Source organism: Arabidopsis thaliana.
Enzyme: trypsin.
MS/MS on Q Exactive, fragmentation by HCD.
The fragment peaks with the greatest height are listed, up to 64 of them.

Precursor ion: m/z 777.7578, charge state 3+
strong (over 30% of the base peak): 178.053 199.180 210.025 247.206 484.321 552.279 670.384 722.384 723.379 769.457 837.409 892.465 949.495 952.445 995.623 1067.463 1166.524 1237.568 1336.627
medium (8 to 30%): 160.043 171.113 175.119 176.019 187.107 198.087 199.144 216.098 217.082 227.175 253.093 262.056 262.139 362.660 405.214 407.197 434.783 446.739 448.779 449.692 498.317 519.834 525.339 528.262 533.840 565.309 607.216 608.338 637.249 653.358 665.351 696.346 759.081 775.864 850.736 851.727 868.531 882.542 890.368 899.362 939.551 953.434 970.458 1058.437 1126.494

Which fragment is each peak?
175.119: y(1) +R, 405.214: y(3) +TE, 552.279: y(4) +F, 665.351: y(5) +L, 722.384: y(6) +G, 837.409: y(7) +D, 952.445: y(8) +D, 1067.463: y(9) +D, 1166.524: y(10) +V, 1237.568: y(11) +A, 1336.627: y(12) +V, 227.175: b(2) +II, 448.779: b(8)²⁺, 995.623: b(9) +V, 498.317: b(9)²⁺, 199.180: a(2)

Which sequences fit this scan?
{"IIKKGENLVVAVDDDGLFTER": "firm"}

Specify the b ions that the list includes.
b2, b8 and b9.

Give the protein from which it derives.
Isoleucine--tRNA ligase, cytoplasmic (At4g10320, F4JLM5), residues 371 to 391 (shared; other genes: 4).